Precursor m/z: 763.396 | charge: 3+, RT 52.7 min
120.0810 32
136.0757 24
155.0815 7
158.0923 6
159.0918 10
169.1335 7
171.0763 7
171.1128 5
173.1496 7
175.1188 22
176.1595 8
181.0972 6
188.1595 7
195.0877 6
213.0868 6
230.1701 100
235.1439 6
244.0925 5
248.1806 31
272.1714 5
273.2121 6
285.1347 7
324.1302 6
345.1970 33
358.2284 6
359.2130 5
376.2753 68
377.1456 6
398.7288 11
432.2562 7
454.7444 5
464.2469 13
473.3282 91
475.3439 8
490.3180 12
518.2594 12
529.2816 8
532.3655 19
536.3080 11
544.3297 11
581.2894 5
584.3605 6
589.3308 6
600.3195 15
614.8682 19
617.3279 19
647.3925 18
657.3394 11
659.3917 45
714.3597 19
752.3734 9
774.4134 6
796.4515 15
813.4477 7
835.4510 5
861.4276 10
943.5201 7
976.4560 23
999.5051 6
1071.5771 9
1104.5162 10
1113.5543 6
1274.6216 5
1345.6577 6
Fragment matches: 120.08 = imm. F; 171.11 = internal-LG; 195.09 = internal-HG; 230.17 = whole tag; 244.09 = internal-N[Deamidated]Q; 285.13 = internal-FH; 324.13 = internal-HGE; 345.20 = b1; 376.28 = y1; 377.15 = internal-GGFN[Deamidated]; 398.73 = y5(2+); 473.33 = y2; 529.28 = b3; 584.36 = y3-H2O; 600.32 = b4; 657.34 = b5; 659.39 = y4; 714.36 = b6; 796.45 = y5; 861.43 = b7; 943.52 = y6; 976.46 = b8; 1071.58 = y8; 1104.52 = b9; 1274.62 = b11; 1345.66 = b12
ID: [TMT6plex]-DPSAGGFN[Deamidated]QLGAFHGEPK[TMT6plex]
ID confidence: 0.98
Modifications: a TMT 6/10/11-plex tag on the N-terminus, deamidation on N8 and a TMT 6/10/11-plex tag on K18
Molecular formula: C97[13C]8H156N24[15N]2O31
Intensity explained: 59%
Protein: Hemocyanin type 1 (A0A7R6RYX0)
Residues: 880-897
Neutral mass: 2287.166 Da

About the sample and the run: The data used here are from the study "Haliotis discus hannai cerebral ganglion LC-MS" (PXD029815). Taxonomy: Haliotis discus hannai. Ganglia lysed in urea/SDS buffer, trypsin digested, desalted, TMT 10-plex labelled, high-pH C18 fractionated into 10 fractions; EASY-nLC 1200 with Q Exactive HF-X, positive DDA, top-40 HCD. Recorded for this sample: run type: fraction series; material: cerebral ganglion; time of day: 00:00 (group D) and 12:00 (group L) mixed in TMT set. The proteins underwent trypsin digestion. Fragmentation type: HCD.